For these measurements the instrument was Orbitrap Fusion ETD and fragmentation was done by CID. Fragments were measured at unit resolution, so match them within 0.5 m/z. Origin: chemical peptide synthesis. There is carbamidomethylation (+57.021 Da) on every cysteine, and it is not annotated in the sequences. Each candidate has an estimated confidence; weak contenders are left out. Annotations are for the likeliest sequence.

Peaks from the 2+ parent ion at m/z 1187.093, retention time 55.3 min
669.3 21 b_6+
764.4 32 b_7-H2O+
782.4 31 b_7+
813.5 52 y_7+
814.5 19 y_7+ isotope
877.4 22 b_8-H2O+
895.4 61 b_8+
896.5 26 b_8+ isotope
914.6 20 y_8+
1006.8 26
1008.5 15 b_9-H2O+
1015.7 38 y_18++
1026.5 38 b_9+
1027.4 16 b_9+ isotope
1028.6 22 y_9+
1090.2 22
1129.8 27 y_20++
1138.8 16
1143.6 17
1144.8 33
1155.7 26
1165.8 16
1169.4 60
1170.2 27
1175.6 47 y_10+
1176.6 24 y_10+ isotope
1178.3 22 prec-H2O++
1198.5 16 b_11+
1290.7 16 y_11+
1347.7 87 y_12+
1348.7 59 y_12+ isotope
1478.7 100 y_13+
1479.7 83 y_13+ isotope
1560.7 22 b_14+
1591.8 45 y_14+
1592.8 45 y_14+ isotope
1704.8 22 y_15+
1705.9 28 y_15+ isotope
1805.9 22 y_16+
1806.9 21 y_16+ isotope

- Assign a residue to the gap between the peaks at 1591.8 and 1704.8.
  Subtraction gives 113.0, which matches the residue mass of leucine or isoleucine (L/I) (113.1).

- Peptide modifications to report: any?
  None to report.

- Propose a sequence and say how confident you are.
  DLDSHTLIMGDFNTPLSILDR
Estimated probability: 0.99

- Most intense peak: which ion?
  m/z 1478.7, ion y_13+, the last 13 residues (MGDFNTPLSILDR), charge 1+.

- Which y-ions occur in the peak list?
  y7, y8, y9, y10, y11, y12, y13, y14, y15, y16, y18 and y20.

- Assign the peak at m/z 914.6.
  Assignment for m/z 914.6: y_8+, i.e. the last 8 residues (TPLSILDR), charge 1+.

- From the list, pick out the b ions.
  b6, b7, b8, b9, b11 and b14.